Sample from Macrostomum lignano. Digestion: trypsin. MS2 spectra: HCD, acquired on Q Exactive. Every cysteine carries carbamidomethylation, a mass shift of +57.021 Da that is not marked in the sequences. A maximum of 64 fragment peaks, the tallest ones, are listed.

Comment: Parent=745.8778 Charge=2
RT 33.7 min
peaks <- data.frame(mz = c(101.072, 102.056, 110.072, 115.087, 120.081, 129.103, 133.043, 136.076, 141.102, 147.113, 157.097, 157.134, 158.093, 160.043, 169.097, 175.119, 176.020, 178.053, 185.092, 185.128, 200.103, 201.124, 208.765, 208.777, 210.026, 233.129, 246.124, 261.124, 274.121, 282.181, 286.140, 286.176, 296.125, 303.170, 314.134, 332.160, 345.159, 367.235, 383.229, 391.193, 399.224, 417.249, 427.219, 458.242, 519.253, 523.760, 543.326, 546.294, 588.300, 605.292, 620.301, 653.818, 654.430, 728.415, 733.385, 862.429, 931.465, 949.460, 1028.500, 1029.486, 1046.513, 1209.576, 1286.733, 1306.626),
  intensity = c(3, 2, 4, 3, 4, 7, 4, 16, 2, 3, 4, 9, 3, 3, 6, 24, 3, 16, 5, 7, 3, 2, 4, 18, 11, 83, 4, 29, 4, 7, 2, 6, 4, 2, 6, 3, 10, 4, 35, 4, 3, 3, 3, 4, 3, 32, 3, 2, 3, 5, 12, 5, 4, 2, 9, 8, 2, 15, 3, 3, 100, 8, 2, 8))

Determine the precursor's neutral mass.
Using (m/z − 1.00728) × 2, the mass is 1489.741 Da.

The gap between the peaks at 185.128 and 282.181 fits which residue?
The residue matching the gap of 97.053 is proline (P), residue mass 97.053.

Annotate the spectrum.
175.119 → y1
391.193 → y3
519.253 → y4
620.301 → y5
733.385 → y6
862.429 → y7
949.460 → y8
1046.513 → y9
523.760 → y9++
1209.576 → y10
605.292 → y10++
1306.626 → y11
653.818 → y11++
185.128 → b2
282.181 → b3
158.093 → y1-NH3
1028.500 → y9-H2O
1029.486 → y9-NH3
157.134 → a2
141.102 → internal AP-CO
157.097 → internal PS-CO
169.097 → internal AP
185.092 → internal PS
233.129 → internal PY-CO
261.124 → internal PY
296.125 → internal PSE-H2O
314.134 → internal PSE
332.160 → internal APY
427.219 → internal PSEI
101.072 → Imm-Q
102.056 → Imm-E
136.076 → Imm-Y

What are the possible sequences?
#1 LAPYPSEITQSER (confidence 0.99)

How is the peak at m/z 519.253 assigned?
Assignment for m/z 519.253: y4, i.e. the last 4 residues (QSER), charge 1+.

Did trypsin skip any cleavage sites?
It has none.

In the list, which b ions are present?
b2 and b3.

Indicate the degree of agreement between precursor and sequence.
Compared with the calculated m/z (745.8779), the error amounts to -0.2 ppm.